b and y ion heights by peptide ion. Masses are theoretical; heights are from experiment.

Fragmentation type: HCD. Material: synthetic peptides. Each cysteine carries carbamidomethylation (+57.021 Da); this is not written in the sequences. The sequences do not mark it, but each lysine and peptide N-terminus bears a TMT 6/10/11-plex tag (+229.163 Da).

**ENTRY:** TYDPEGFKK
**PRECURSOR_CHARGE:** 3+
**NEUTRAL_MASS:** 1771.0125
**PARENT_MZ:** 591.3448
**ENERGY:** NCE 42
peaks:
"331.22","23" (b1+)
"367.27","4" (y2++)
"376.28","39" (y1+)
"440.80","3" (y3++)
"469.32","23" (y4++)
"494.28","12" (b2+)
"533.84","6" (y5++)
"582.36","98" (y6++)
"609.31","100" (b3+)
"639.88","3" (y7++)
"698.88","3" (b8++)
"706.36","1" (b4+)
"721.41","3" (y8++)
"733.53","4" (y2+)
"835.40","5" (b5+)
"892.42","2" (b6+)
"937.62","5" (y4+)
"1039.49","2" (b7+)
"1066.67","1" (y5+)
"1163.72","5" (y6+)
END

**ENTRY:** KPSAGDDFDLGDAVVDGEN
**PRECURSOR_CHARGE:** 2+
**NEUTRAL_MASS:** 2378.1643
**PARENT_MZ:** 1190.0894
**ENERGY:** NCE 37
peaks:
"133.06","7" (y1+)
"262.10","1" (y2+)
"319.12","2" (y3+)
"434.15","3" (y4+)
"533.22","4" (y5+)
"587.43","52" (b1+)
"696.36","85" (b9++)
"752.91","18" (b10++)
"771.51","2" (b3+)
"781.42","11" (b11++)
"838.93","100" (b12++)
"842.55","2" (b4+)
"874.45","40" (b13++)
"899.57","1" (b5+)
"923.98","9" (b14++)
"973.52","2" (b15++)
"1014.60","5" (b6+)
"1031.03","2" (b16++)
"1129.63","6" (b7+)
"1276.69","1" (b8+)
"1391.72","5" (b9+)
END

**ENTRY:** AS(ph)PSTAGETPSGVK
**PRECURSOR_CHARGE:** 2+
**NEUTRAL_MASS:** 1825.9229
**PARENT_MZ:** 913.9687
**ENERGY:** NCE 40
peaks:
"301.21","56" (b1+)
"376.28","100" (y1+)
"468.21","12" (b2+)
"475.34","16" (y2+)
"532.37","30" (y3+)
"619.40","10" (y4+)
"716.45","77" (y5+)
"817.50","17" (y6+)
"946.54","3" (y7+)
"1003.56","12" (y8+)
"1074.60","8" (y9+)
"1175.65","4" (y10+)
"1359.73","7" (y12+)
END

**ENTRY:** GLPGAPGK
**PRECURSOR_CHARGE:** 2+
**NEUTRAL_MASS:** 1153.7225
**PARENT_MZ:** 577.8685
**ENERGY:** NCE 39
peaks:
"287.19","67" (b1+)
"376.28","13" (y1+)
"378.23","5" (y6++)
"400.28","89" (b2+)
"433.30","6" (y2+)
"530.35","100" (y3+)
"554.35","13" (b4+)
"601.39","11" (y4+)
"625.39","26" (b5+)
"658.41","15" (y5+)
"755.46","94" (y6+)
"868.55","5" (y7+)
END